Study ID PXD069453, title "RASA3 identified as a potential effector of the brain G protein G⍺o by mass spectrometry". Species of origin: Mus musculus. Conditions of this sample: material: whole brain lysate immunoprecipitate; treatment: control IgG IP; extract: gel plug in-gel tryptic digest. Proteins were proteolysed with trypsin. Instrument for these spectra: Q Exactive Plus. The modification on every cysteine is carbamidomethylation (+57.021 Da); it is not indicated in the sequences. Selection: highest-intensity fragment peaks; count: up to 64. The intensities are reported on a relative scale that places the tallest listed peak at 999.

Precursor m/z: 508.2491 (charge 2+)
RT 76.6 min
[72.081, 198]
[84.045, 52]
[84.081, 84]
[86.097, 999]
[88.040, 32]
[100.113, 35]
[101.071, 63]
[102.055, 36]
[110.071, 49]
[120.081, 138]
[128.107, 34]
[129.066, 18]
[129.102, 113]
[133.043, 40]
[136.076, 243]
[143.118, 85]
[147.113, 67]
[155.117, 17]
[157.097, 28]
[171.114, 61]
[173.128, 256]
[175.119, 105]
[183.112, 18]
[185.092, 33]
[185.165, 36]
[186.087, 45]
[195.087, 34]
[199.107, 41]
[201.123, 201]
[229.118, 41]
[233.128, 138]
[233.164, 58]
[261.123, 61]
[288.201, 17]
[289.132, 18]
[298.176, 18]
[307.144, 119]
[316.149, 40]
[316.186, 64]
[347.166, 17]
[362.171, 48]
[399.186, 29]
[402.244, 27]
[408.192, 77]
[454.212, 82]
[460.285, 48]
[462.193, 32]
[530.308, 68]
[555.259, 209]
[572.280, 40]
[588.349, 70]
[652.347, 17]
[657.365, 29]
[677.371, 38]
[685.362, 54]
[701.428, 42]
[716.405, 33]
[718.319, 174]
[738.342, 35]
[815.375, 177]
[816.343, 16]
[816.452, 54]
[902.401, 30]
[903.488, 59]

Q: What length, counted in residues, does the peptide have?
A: A total of 8 residues.

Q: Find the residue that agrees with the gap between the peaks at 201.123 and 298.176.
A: The gap equals 97.053 and corresponds to proline (P), which has a residue mass of 97.053.

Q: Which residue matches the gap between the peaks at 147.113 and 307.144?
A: Here the gap is 160.031, a match for cysteine (C) with carbamidomethylation with its residue mass of 160.031.

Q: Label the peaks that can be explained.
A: {"147.11": "y1", "307.14": "y2", "454.21": "y3", "555.26": "y4", "718.32": "y5", "815.38": "y6", "408.19": "y6++", "902.40": "y7", "201.12": "b2", "298.18": "b3", "129.10": "y1-H2O", "289.13": "y2-H2O", "399.19": "y6-H2O++", "183.11": "b2-H2O", "173.13": "a2", "157.10": "internal SP-CO", "185.09": "internal SP", "233.13": "internal PY-CO", "261.12": "internal PY", "362.17": "internal PYT", "84.08": "immonium K-NH3", "86.10": "immonium L/I", "120.08": "immonium F", "133.04": "immonium C(cam)", "136.08": "immonium Y"}

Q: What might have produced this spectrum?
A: ISPYTFCK
Conf.: 99%
Not ruled out: n/a
Another precursor seems to contribute: LSDLQATLR, 2+, precursor 508.79. Ions: y1 175.12, y2 288.20, b3 316.15, y4 460.29, y5 588.35, y6 701.43, y7 816.45, y8 903.49